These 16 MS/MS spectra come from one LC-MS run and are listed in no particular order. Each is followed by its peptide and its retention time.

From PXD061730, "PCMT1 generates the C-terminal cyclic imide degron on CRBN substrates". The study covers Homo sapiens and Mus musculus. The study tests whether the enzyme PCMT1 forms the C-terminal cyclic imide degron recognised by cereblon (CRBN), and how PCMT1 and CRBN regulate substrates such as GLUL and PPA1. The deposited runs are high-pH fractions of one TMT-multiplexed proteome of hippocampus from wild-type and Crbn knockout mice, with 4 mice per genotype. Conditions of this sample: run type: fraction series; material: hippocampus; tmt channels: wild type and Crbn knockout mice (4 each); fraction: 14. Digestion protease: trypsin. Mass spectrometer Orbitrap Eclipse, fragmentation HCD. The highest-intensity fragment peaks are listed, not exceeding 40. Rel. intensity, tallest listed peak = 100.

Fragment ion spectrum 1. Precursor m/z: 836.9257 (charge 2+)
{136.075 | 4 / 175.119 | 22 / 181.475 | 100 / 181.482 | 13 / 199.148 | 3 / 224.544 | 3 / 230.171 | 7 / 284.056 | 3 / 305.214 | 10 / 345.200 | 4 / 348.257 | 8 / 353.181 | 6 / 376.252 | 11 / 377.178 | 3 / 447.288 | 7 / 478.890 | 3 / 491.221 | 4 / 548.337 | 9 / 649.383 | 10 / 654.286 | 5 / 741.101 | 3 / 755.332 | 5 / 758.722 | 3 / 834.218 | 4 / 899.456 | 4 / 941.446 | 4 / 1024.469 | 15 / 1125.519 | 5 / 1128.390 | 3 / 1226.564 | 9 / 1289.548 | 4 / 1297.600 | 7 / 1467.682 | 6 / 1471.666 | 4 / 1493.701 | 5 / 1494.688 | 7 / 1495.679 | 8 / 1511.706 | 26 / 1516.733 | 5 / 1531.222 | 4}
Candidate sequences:
- [TMTpro]-AATTPTATYNSDR | confident, 99%
Assigned peaks: y1+ 175.119, y9+ 1024.469, b1+ 376.252, tag ion 305.214, b4+ 649.383, b3+ 548.337, y11+ 1226.564, a1+ 348.257, y12+ 1297.600, b2+ 447.288, y6+ 755.332, y10+ 1125.519, y5+ 654.286, y4+ 491.221, Y immonium 136.075, y3+ 377.178
RT: 56.4 min

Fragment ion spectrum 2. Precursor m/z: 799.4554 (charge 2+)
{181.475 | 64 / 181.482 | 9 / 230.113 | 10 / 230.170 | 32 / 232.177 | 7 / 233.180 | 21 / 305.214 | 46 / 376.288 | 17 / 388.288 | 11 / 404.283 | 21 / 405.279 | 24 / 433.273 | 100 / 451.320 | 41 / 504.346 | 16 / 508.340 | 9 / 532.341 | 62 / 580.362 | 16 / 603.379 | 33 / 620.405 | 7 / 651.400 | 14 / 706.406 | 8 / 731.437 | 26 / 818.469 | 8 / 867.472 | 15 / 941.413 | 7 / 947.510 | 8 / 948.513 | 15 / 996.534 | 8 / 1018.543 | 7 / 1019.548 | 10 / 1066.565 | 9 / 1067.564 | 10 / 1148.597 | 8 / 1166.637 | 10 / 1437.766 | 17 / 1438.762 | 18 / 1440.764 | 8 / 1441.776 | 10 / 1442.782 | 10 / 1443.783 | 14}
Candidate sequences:
- [TMTpro]-QVAQSEAEK[TMTpro] | confident, 99%
Assigned peaks: b1+ 433.273, b2+ 532.341, tag ion 305.214, y1+ 451.320, b3+ 603.379, b4+ 731.437, a1+ 405.279, y2+ 580.362, a2+ 504.346, y5+ 867.472, y3+ 651.400, y7+ 13C 1067.564, y7+ 1066.565, b5+ 818.469, b6+ 947.510, b7+ 1018.543
RT: 62.1 min

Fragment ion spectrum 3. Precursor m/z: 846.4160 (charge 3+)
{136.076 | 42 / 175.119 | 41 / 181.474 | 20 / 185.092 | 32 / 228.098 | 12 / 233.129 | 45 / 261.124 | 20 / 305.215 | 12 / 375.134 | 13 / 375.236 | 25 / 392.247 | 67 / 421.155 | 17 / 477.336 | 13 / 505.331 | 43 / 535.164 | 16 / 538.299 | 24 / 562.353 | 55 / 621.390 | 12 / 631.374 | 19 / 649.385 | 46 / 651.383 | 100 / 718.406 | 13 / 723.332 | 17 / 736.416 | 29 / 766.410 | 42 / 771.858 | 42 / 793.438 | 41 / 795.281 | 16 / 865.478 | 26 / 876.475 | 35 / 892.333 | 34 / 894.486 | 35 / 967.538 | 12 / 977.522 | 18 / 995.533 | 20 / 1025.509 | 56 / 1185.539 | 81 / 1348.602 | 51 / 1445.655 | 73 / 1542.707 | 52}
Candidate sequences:
- [TMTpro]-SIGSSGTTPPYC[Carbamidomethyl]C[Carbamidomethyl]VDLYSLR | confident, 99%
Assigned peaks: y5+ 651.383, y9+ 1185.539, y11+ 1445.655, b1+ 392.247, y8+ 1025.509, b3+ 562.353, y12+ 1542.707, y10+ 1348.602, b4+ 649.385, internal-PY-CO 233.129, b2+ 505.331, Y immonium 136.076, y6+ 766.410, y12++ 771.858, y1+ 175.119, b6+ 793.438, b7-H2O+ 876.475, b7+ 894.486, b5+ 736.416, y7+ 865.478, y3+ 375.236, y4+ 538.299, internal-PY 261.124, b8+ 995.533, b4-H2O+ 631.374, b8-H2O+ 977.522, internal-PYC[Carbamidomethyl] 421.155, y11++ 723.332, internal-C[Carbamidomethyl]C[Carbamidomethyl]VD 535.164, internal-PYC[Carbamidomethyl]C[Carbamidomethyl]VD 795.281, a2+ 477.336, internal-C[Carbamidomethyl]VD 375.134, b5-H2O+ 718.406, a4+ 621.390, tag ion 305.215, a8+ 967.538
RT: 120.9 min

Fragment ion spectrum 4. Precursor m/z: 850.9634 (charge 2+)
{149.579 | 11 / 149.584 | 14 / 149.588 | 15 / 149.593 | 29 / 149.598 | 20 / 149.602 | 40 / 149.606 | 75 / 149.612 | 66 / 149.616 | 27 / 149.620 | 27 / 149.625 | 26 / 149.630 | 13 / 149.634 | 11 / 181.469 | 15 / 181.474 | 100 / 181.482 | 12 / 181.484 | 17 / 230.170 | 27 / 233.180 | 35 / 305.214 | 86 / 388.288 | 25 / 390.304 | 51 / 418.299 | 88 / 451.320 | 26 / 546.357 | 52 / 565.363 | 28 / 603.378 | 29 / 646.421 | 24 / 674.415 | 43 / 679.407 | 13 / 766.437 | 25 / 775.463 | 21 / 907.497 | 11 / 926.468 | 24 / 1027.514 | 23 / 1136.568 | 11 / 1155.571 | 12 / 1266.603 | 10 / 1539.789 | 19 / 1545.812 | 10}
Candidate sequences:
- [TMTpro]-LQGATC[Carbamidomethyl]SNNK[TMTpro] | confident, 99%
Assigned peaks: b1+ 418.299, tag ion 305.214, b2+ 546.357, a1+ 390.304, b4+ 674.415, b3+ 603.378, y2+ 565.363, y1+ 451.320, y4+ 766.437, a4+ 646.421, y5+ 926.468, y6+ 1027.514, b5+ 775.463, y3+ 679.407, y8+ 1155.571, b8+ 1136.568, y9-NH3+ 1266.603
RT: 67.0 min

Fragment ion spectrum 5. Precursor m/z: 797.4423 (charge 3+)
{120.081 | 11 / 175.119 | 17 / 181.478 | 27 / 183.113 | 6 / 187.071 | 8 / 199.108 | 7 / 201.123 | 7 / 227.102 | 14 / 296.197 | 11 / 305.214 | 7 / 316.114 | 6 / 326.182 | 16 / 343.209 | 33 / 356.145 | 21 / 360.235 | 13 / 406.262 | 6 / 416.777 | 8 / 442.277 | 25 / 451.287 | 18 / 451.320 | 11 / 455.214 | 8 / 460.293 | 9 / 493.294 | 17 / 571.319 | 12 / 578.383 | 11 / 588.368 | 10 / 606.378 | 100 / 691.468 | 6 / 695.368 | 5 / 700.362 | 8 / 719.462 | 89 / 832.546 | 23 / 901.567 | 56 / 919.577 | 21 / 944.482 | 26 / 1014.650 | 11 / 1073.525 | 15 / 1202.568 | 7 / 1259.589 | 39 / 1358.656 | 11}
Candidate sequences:
- [TMTpro]-TSLILSLVGEEFPEEVPAR | confident, 99%
Assigned peaks: b3+ 606.378, b4+ 719.462, b6-H2O+ 901.567, y11+ 1259.589, y3+ 343.209, y8+ 944.482, y4+ 442.277, b5+ 832.546, internal-PEE 356.145, b6+ 919.577, y1+ 175.119, b2+ 493.294, y3-NH3+ 326.182, y9+ 1073.525, internal-PE 227.102, y5+ 571.319, b7-H2O+ 1014.650, a3+ 578.383, y12+ 1358.656, F immonium 120.081, b3-H2O+ 588.368, y6+ 700.362, internal-PEEV 455.214, internal-GE 187.071, internal-PE-CO 199.108, y10+ 1202.568, tag ion 305.214, internal-SL 201.123, b1+ 406.262, internal-GEE 316.114, a4+ 691.468, internal-SL-H2O 183.113
RT: 162.5 min

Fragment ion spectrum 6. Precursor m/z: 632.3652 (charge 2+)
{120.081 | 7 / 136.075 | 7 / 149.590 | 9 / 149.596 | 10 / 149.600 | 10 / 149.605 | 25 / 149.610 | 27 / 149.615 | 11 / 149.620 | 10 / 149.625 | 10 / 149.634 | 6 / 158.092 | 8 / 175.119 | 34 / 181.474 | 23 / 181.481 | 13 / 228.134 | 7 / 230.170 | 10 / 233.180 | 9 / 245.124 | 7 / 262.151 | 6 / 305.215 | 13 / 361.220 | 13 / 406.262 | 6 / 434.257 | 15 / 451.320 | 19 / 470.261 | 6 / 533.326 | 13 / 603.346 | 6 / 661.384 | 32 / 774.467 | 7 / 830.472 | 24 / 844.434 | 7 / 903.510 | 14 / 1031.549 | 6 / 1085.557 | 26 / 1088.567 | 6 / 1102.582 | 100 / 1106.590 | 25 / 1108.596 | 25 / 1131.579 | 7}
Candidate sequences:
- [TMTpro]-EVQIEVSR | confident, 99%
Assigned peaks: y1+ 175.119, b3+ 661.384, y7+ 830.472, b1+ 434.257, b5+ 903.510, tag ion 305.215, y3+ 361.220, b2+ 533.326, y1-NH3+ 158.092, b4+ 774.467, y2-NH3+ 245.124, y5+ 603.346, y2+ 262.151, a1+ 406.262, internal-VQIE 470.261
RT: 77.0 min

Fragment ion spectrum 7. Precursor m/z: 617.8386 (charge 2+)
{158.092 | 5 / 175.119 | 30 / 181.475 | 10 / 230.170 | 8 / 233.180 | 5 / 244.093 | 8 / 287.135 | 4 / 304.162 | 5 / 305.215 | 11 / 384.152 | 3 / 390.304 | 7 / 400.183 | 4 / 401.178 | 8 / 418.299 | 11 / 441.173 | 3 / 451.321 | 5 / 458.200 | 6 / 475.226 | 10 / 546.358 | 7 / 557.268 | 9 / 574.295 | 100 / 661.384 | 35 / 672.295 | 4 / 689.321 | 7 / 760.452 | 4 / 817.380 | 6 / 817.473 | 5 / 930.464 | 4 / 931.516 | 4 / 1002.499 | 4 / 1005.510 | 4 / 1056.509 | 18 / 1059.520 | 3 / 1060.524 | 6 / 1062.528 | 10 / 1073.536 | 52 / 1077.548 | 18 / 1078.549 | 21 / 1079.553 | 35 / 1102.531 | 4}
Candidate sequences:
- [TMTpro]-LQDVGNER | confident, 99%
Assigned peaks: y5+ 574.295, b3+ 661.384, y1+ 175.119, b1+ 418.299, tag ion 305.215, y4+ 475.226, y5-NH3+ 557.268, internal-QD 244.093, y3-NH3+ 401.178, y6+ 689.321, b2+ 546.358, a1+ 390.304, y7+ 817.380, y4-NH3+ 458.200, y1-NH3+ 158.092, b5+ 817.473, y2+ 304.162, b4+ 760.452, y2-NH3+ 287.135, b6+ 931.516, y6-NH3+ 672.295, internal-QDVG 400.183
RT: 63.5 min

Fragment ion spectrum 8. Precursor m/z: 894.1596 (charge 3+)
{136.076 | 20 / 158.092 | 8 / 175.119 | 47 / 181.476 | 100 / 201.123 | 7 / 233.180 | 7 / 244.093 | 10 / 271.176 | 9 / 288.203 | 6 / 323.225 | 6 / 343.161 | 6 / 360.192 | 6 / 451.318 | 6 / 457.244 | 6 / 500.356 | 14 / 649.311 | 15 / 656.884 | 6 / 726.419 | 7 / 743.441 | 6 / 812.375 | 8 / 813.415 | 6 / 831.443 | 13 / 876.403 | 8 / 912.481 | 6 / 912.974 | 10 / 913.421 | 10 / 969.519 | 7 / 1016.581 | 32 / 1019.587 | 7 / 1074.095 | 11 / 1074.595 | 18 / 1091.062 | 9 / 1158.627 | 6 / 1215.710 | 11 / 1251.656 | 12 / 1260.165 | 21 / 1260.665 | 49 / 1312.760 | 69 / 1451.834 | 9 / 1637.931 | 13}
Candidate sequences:
- [TMTpro]-NDDYTLSVRPPVYLNEVILR | confident, 99%
Assigned peaks: y11+ 1312.760, y1+ 175.119, y17++ 1016.581, Y immonium 136.076, y18++ 13C 1074.595, b3+ 649.311, y4+ 500.356, y14-NH3+ 1637.931, b12++ 831.443, y18++ 1074.095, y10+ 1215.710, internal-NE 244.093, b5+ 913.421, b13++ 912.974, y2-NH3+ 271.176, y12-NH3+ 1451.834, b16++ 1091.062, b4+ 812.375, y1-NH3+ 158.092, internal-LS 201.123, y8+ 1019.587, b14++ 969.519, y6-NH3+ 726.419, internal-NEV 343.161, internal-PVY 360.192, y2+ 288.203, internal-PPVY 457.244, y6+ 743.441, y11++ 656.884
RT: 143.4 min

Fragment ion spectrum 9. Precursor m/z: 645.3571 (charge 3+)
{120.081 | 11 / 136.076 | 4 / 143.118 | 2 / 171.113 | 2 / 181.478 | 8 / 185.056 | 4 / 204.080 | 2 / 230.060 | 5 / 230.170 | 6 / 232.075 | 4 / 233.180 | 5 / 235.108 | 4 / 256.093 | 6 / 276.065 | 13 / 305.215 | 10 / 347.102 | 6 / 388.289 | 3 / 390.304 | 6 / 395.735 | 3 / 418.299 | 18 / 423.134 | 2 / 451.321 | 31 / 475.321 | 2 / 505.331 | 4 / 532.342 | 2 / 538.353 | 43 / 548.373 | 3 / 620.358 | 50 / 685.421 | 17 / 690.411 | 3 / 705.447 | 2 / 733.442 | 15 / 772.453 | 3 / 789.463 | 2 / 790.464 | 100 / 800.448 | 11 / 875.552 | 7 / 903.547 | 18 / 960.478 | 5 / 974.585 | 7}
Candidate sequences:
- [TMTpro]-ISDLGLAC[Carbamidomethyl]DFSK[TMTpro] | confident, 99%
Assigned peaks: b5+ 790.464, b3+ 620.358, y2+ 538.353, y1+ 451.321, b6+ 903.547, b1+ 418.299, y3+ 685.421, b4+ 733.442, internal-C[Carbamidomethyl]D 276.065, y4+ 800.448, F immonium 120.081, tag ion 305.215, a6+ 875.552, b7+ 974.585, a1+ 390.304, internal-AC[Carbamidomethyl]D 347.102, y5+ 960.478, internal-FS 235.108, b2+ 505.331, internal-AC[Carbamidomethyl] 232.075, b5-H2O+ 772.453, internal-LG 171.113, a4+ 705.447, internal-LG-CO 143.118, internal-C[Carbamidomethyl]DF 423.134, internal-AC[Carbamidomethyl]-CO 204.080
RT: 129.1 min

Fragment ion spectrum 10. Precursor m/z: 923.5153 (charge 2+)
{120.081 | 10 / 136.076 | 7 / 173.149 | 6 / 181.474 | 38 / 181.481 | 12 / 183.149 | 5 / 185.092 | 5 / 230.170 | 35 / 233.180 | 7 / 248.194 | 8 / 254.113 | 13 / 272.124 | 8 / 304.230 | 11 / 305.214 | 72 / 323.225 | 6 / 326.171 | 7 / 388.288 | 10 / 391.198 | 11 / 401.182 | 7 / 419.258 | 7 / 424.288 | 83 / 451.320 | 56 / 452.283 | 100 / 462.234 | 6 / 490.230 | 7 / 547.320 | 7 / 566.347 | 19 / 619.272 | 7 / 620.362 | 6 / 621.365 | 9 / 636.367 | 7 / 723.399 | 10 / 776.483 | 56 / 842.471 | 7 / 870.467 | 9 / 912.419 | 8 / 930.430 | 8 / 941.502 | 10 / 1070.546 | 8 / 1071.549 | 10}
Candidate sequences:
- [TMTpro]-FPSSFAEPLDK[TMTpro] | confident, 99%
Assigned peaks: b1+ 452.283, a1+ 424.288, tag ion 305.214, y1+ 451.320, y4+ 776.483, y2+ 566.347, internal-PSS-H2O 254.113, b7+ 13C 1071.549, b4+ 723.399, b6+ 941.502, F immonium 120.081, b5+ 870.467, internal-PSS 272.124, b7+ 1070.546, internal-PSSFAE 619.272, a5+ 842.471, internal-PLD 326.171, b3+ 636.367, internal-PSSFA 490.230, internal-PS 185.092
RT: 124.4 min

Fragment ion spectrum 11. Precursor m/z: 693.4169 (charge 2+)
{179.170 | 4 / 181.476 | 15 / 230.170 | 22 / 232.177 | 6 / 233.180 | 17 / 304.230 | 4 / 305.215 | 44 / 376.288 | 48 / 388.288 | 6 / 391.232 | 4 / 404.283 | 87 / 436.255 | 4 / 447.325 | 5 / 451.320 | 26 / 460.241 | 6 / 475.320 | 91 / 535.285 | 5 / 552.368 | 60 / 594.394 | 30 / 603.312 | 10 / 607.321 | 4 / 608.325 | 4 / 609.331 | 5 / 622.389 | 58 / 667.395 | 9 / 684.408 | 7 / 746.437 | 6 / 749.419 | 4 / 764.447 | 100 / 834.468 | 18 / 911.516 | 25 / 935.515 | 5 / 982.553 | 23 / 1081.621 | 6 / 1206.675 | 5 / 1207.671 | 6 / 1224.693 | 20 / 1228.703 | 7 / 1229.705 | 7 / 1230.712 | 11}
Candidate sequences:
- [TMTpro]-VAFPDTK[TMTpro] | confident, 99%
Assigned peaks: y4+ 764.447, b2+ 475.320, b1+ 404.283, y2+ 552.368, b3+ 622.389, a1+ 376.288, tag ion 305.215, a3+ 594.394, y1+ 451.320, y5+ 911.516, y6+ 982.553, b5+ 834.468, y3+ 667.395, parent-H2O++ 684.408, y4-H2O+ 746.437, b6+ 935.515, a2+ 447.325
RT: 96.4 min

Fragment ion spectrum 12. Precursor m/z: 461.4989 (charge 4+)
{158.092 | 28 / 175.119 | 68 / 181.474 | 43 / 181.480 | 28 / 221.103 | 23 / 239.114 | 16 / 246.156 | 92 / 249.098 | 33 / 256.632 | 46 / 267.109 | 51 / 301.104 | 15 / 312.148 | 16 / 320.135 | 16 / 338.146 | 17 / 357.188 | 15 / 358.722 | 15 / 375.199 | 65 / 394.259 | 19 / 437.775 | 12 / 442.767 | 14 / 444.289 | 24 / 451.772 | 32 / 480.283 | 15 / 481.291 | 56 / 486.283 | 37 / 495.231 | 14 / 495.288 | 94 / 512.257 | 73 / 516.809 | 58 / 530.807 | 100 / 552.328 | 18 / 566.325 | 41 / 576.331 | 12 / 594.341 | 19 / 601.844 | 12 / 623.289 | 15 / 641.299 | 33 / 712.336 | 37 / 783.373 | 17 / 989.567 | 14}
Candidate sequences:
- [TMTpro]-RPASVSSAAAEHEAR | confident, 99%
Assigned peaks: b8++ 530.807, b7++ 495.288, y2+ 246.156, y4+ 512.257, y1+ 175.119, y3+ 375.199, internal-EH 267.109, y4++ 256.632, b9++ 566.325, b7-H2O++ 486.283, y6+ 712.336, internal-EH-H2O 249.098, y5+ 641.299, b6++ 451.772, y1-NH3+ 158.092, y7+ 783.373, internal-AEH 338.146, y5-H2O++ 312.148, internal-AEH-H2O 320.135, internal-EH-CO 239.114, y3-H2O+ 357.188, y5-H2O+ 623.289, b4++ 358.722, b6-H2O++ 442.767, y4-NH3+ 495.231, b7+ 989.567, b10++ 601.844
RT: 49.2 min

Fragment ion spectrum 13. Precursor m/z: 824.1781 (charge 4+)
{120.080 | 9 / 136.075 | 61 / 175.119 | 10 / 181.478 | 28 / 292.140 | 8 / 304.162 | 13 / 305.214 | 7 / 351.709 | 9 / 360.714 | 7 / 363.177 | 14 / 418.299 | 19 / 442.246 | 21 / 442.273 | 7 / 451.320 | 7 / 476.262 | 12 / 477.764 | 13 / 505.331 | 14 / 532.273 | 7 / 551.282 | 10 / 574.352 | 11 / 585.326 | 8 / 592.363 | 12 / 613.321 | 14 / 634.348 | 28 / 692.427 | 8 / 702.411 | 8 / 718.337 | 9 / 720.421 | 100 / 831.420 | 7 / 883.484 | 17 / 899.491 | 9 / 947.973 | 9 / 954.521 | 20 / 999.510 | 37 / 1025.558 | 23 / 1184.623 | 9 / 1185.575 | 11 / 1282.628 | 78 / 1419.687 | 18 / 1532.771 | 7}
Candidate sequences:
- [TMTpro]-LSSQYAAVFGAPGHALHPGEPALGEVEER | confident, 99%
Assigned peaks: b4+ 720.421, y12+ 1282.628, Y immonium 136.075, y9+ 999.510, b7+ 1025.558, b6+ 954.521, b1+ 418.299, y13+ 1419.687, b5+ 883.484, b2+ 505.331, internal-APGH 363.177, internal-PGHALH 613.321, y2+ 304.162, internal-PGHAL 476.262, b3+ 592.363, y11+ 1185.575, b3-H2O+ 574.352, y1+ 175.119, F immonium 120.080, y18++ 947.973, y6+ 718.337, b4-H2O+ 702.411, internal-PGH 292.140, a4+ 692.427, tag ion 305.214, y7+ 831.420, y4+ 532.273, y14+ 1532.771
RT: 130.4 min

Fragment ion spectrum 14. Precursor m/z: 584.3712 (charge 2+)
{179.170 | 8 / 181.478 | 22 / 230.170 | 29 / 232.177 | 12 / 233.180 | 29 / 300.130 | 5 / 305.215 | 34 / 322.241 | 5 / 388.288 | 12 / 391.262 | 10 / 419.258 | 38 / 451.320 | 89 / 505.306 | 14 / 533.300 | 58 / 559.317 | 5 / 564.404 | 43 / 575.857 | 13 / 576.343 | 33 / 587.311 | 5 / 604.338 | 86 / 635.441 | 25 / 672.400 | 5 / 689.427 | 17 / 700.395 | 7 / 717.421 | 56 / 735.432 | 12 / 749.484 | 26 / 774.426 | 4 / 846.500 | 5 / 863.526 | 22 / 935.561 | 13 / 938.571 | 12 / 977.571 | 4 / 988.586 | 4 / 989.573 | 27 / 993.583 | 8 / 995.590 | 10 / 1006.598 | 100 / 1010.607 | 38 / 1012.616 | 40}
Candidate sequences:
- [TMTpro]-GGGGALK[TMTpro] | probable, 90%
Assigned peaks: y1+ 451.320, b5+ 604.338, b4+ 533.300, b6+ 717.421, y2+ 564.404, b2+ 419.258, tag ion 305.215, a5+ 576.343, y5+ 749.484, y3+ 635.441, a6+ 689.427, a4+ 505.306, parent-NH3++ 575.857, a2+ 391.262
RT: 62.7 min

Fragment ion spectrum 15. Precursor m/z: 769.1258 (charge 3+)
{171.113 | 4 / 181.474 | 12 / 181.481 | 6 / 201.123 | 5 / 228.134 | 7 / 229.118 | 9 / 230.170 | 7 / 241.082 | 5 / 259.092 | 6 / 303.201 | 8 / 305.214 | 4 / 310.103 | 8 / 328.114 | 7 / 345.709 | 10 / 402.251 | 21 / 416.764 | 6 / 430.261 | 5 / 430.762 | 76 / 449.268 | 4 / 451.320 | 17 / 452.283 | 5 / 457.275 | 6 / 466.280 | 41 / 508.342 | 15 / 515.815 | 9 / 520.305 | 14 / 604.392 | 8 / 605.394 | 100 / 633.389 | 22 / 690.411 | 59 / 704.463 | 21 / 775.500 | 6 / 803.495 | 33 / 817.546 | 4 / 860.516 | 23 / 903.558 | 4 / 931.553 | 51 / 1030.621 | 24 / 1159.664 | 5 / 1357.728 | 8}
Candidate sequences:
- [TMTpro]-GSALGIGAVEESLIVPGK[TMTpro] | confident, 99%
Assigned peaks: y3+ 605.394, b5+ 690.411, b8+ 931.553, b6+ 803.495, b9+ 1030.621, b7+ 860.516, b4+ 633.389, y4+ 704.463, y1+ 451.320, y2+ 508.342, b3+ 520.305, internal-VE 229.118, b12-H2O+ 1357.728, y3++ 303.201, internal-GIG 228.134, a6+ 775.500, internal-EE 259.092, internal-SL 201.123, internal-EE-H2O 241.082, b10+ 1159.664, tag ion 305.214, y5+ 817.546, a8+ 903.558, b2+ 449.268, internal-LG 171.113
RT: 145.7 min

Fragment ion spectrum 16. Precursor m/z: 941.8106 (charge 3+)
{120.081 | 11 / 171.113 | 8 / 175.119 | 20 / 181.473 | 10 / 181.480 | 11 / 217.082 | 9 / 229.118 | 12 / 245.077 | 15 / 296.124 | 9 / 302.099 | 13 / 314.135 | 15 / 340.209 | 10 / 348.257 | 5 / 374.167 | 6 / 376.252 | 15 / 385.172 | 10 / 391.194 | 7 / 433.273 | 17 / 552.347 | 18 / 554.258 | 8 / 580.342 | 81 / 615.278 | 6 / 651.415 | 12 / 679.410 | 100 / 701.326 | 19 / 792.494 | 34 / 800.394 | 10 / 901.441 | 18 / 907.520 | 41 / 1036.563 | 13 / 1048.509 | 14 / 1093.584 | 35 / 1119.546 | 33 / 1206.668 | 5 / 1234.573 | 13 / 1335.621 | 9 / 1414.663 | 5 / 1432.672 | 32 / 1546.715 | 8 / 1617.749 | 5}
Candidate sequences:
- [TMTpro]-AGFVLDEGLANPTDAFTVFYSER | confident, 99%
Assigned peaks: b4+ 679.410, b3+ 580.342, b6+ 907.520, b8+ 1093.584, b5+ 792.494, y9+ 1119.546, y12+ 1432.672, y1+ 175.119, y5+ 701.326, a3+ 552.347, y7+ 901.441, b2+ 433.273, b1+ 376.252, internal-PTD 314.135, internal-DE 245.077, y8+ 1048.509, y10+ 1234.573, b7+ 1036.563, internal-DEG 302.099, internal-LD 229.118, a4+ 651.415, F immonium 120.081, y6+ 800.394, internal-PTDA 385.172, internal-TD 217.082, y11+ 1335.621, internal-PTD-H2O 296.124, internal-GL 171.113, y4+ 554.258, y13+ 1546.715, y3+ 391.194, y3-NH3+ 374.167, b9+ 1206.668, y12-H2O+ 1414.663, a1+ 348.257, y14+ 1617.749
RT: 161.2 min